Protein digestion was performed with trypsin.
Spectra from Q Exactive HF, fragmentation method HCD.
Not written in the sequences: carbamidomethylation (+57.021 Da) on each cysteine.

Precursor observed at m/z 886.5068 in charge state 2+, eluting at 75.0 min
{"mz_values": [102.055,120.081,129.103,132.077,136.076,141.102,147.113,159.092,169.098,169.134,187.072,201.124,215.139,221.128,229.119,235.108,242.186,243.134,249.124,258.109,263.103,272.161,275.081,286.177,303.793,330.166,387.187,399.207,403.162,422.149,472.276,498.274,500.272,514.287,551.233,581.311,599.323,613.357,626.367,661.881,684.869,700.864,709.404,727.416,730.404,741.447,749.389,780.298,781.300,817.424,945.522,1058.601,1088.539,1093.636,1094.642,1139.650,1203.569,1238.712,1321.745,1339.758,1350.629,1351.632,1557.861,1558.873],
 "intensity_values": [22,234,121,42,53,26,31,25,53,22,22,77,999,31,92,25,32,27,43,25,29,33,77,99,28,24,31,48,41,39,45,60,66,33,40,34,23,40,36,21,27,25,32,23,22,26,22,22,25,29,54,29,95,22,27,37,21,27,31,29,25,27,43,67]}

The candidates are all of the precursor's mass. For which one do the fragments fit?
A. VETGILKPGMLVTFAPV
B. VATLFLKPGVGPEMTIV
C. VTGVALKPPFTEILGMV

A.

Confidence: near certain, 99%
Interpreted peaks: 215.139 -> y2; 286.177 -> y3; 229.119 -> b2; 330.166 -> b3; 387.187 -> b4; 500.272 -> b5; 613.357 -> b6; 741.447 -> b7; 1139.650 -> b11; 1238.712 -> b12; 1339.758 -> b13; 1557.861 -> b15; 1321.745 -> b13-H2O; 661.881 -> b13-NH3^2; 201.124 -> a2; 472.276 -> a5; 141.102 -> internal AP-CO; 169.098 -> internal AP; 221.128 -> internal TF-CO; 242.186 -> internal LK; 249.124 -> internal TF; 272.161 -> internal TGI; 399.207 -> internal PGML; 498.274 -> internal PGMLV; 599.323 -> internal PGMLVT; 102.055 -> Imm-E; 120.081 -> Imm-F; 1558.873 -> b15 isotope